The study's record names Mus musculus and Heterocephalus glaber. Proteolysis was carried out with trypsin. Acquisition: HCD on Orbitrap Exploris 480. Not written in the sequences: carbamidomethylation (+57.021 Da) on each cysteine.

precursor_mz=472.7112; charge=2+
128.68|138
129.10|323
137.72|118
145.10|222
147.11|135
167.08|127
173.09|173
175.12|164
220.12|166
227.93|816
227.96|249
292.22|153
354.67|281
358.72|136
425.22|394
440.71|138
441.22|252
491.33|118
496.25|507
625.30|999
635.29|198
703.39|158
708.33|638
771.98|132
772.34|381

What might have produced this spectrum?
ATM(ox)EAYSR (firm, 99%)

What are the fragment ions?
- 625.30: y5
- 708.33: y6-CH4SO
- 496.25: y4
- 425.22: y3
- 772.34: y6
- 145.10: a2
- 173.09: b2
- 175.12: y1
- 440.71: parent-CH4SO^2

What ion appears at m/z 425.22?
For m/z 425.22, the assignment is y3: the last 3 residues (YSR), charge 1+.

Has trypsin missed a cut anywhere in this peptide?
The peptide contains none.